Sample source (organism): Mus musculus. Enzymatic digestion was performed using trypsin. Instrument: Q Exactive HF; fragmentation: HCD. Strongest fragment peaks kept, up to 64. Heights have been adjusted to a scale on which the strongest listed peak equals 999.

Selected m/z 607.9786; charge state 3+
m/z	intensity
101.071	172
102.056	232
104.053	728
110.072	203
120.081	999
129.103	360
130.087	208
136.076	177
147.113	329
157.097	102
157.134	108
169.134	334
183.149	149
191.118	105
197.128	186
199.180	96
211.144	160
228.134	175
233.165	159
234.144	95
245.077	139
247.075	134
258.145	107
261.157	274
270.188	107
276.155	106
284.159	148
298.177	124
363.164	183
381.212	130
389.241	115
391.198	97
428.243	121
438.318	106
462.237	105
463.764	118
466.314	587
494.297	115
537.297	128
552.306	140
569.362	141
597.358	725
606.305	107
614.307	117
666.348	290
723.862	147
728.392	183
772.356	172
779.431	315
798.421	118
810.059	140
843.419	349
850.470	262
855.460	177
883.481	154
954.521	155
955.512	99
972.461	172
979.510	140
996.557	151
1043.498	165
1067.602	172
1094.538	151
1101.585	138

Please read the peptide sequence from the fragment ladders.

Charge 3+ and m/z 607.9786 put the neutral mass of the precursor at 1820.914 Da.

y series from the C-terminal end, starting value H2O + H+ (19.018):
y1 147.113: +128.095 = K
y2 276.155: +129.042 = E
y3 389.241: +113.086 = L/I
y4 552.306: +163.065 = Y
y5 666.348: +114.042 = N
y6 779.431: +113.083 = L/I
y7 850.470: +71.039 = A
y8 979.510: +129.040 = E
y9 1094.538: +115.028 = D
From the final y ion to the full peptide (MH+): 727.38 = a gap of unknown composition

b ions: N-terminus first, starting mass one proton (1.007):
b2 270.188: +269.181 = possibly L/I + R (order not shown)
b4 466.314: +196.126 = possibly P + V (order not shown)
b5 597.358: +131.044 = M
b6 728.392: +131.034 = M
b7 843.419: +115.027 = D
b8 972.461: +129.042 = E
b9 1043.498: +71.037 = A

These singly charged ions give only part of the sequence: <gap 269.181><gap 196.126>MMDEALNYLEK. L = Leu or Ile.

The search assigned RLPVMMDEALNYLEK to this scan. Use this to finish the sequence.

The gap of 269.181 is RL, calculated 269.185.
The gap of 196.126 is PV, calculated 196.121.
Its calculated mass is 1820.916 Da, and the precursor gives 1820.914.

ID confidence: 99%
Annotated peaks:
102.056: Imm-E
104.053: Imm-M
129.103: y1-H2O
130.087: y1-NH3
136.076: Imm-Y
147.113: y1
169.134: internal-PV-CO
183.149: internal-LP-CO
197.128: internal-PV
211.144: internal-LP
228.134: internal-LN
245.077: internal-DE
247.075: internal-MD
258.145: y2-H2O
270.188: b2
276.155: y2
381.212: y6-H2O++
389.241: y3
391.198: internal-LNY
438.318: a4
462.237: internal-ALNY
466.314: b4
552.306: y4
569.362: a5
597.358: b5
666.348: y5
728.392: b6
779.431: y6
843.419: b7
850.470: y7
972.461: b8
979.510: y8
1043.498: b9
1094.538: y9